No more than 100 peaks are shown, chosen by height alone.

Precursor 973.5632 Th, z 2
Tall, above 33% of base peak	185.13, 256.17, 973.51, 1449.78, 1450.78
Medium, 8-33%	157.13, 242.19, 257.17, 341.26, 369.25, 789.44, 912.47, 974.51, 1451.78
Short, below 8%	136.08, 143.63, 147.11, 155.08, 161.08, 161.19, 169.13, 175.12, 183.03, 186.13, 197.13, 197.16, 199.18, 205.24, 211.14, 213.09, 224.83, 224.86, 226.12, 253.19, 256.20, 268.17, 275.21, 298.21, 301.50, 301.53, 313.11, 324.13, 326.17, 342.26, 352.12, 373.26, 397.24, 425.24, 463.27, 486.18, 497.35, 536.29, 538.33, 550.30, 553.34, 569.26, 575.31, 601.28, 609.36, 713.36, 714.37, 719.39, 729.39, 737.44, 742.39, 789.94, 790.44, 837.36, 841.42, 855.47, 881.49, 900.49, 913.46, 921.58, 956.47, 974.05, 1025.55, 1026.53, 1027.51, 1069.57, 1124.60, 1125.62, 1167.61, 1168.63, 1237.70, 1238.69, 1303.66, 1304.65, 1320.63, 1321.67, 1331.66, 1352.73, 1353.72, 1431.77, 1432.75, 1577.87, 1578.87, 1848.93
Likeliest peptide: IAALKPDLVIAQYSGMKK
Est. probability: 99%
Modified residues: none
Chemical formula: C89H152N22O24S
Theoretical neutral mass: 1945.1071 Da
Matched intensity: 68%
Bonds covered: 15 of 17
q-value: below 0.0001
Protein match: Iron-siderophore ABC transporter substrate-binding protein (OGH68_30810, A0ABY6IEI3)
Location: 133-150
Organism: Streptomyces peucetius
Residues the ladder does not order: I1-A2, G15-M16
Annotation: 147.11 (y1) | 275.21 (y2) | 463.27 (y4) | 550.30 (y5) | 713.36 (y6) | 841.42 (y7) | 912.47 (y8) | 1025.55 (y9) | 1124.60 (y10) | 1237.70 (y11) | 1352.73 (y12) | 1449.78 (y13) | 1577.87 (y14) | 789.44 (y14++) | 881.49 (y16++) | 185.13 (b2) | 256.17 (b3) | 369.25 (b4) | 497.35 (b5) | 921.58 (b9) | 1431.77 (y13-H2O) | 1432.75 (y13-NH3) | 157.13 (a2) | 341.26 (a4) | 213.09 (int PD) | 242.19 (int LK) | 326.17 (int PDL) | 425.24 (int PDLV) | 538.33 (int PDLVI) | 609.36 (int PDLVIA) | 136.08 (imm(Y)) | 186.13 (b2 isotope) | 257.17 (b3 isotope) | 342.26 (a4 isotope) | 714.37 (y6 isotope) | 789.94 (y14++ isotope) | 790.44 (y14++ 2nd isotope) | 1125.62 (y10 isotope) | 1238.69 (y11 isotope) | 1353.72 (y12 isotope) | 1450.78 (y13 isotope) | 1451.78 (y13 2nd isotope) | 1578.87 (y14 isotope)

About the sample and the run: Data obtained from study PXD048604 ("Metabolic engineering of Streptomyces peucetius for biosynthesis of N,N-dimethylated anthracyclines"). The sample under study is from Streptomyces peucetius subsp. caesius. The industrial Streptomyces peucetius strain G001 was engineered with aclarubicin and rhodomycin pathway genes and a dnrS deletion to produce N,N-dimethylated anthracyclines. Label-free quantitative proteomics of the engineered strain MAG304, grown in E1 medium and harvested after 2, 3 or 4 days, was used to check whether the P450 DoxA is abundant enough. The digesting enzyme was trypsin. How were the spectra acquired? On Q Exactive HF, using HCD.